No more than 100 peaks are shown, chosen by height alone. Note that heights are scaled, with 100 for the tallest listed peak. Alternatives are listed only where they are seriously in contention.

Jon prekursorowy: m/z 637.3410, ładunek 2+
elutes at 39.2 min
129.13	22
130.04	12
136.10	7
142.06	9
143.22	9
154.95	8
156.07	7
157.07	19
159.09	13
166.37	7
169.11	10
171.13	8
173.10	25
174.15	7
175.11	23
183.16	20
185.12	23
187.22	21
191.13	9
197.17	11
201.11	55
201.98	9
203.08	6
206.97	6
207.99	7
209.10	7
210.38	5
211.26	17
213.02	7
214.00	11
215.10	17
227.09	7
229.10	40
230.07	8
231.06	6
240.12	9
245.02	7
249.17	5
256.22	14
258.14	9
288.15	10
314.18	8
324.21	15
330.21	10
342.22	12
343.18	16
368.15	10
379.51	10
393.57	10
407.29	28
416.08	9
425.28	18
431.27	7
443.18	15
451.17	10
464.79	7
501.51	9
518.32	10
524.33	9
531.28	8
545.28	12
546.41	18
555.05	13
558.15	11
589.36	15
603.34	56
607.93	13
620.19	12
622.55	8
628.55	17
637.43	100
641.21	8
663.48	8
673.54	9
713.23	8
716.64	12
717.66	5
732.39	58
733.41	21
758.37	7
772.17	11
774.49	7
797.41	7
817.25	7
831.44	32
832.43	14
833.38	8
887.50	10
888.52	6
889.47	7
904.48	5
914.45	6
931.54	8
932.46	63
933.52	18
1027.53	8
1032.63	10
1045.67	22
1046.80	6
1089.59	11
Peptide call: EVLTVEGSVNAR (confident, 99%)
Formula: C53H92N16O20
Calculated mass: 1272.6674 Da
Precursor error: +0.1 ppm
Explained intensity: 40%
Bonds covered: 8 of 11
Protein: Argininosuccinate lyase (argH, A0QYS5)
Residues: 428-439
Residues whose order the peaks leave open: E1-V2, S8-V9, N10-A11
Explained peaks: y1-H2O = 157.07, y1 = 175.11, a2 = 201.11, b2 = 229.10, a3 = 314.18, b3-H2O = 324.21, b3 = 342.22, y3-NH3 = 343.18, b4-H2O = 425.28, b4 = 443.18, b5-H2O = 524.33, y5 = 546.41, y6 = 603.34, precursor-H2O++ = 628.55, y7 = 732.39, y7 13C = 733.41, b8-H2O = 797.41, y8 = 831.44, y8 13C = 832.43, b9 = 914.45, y9 = 932.46, y9 13C = 933.52, y10-H2O = 1027.53, y10 = 1045.67, y10 13C = 1046.80

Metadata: organism=Mycolicibacterium smegmatis. Experimental condition: material: whole cells; medium: Middlebrook 7H9; time: mid-exponential phase (OD600 0.8); genotype: wild type. Enzyme: trypsin. Instrument for these spectra: Orbitrap Fusion. Fragment m/z values are accurate only to about 0.5.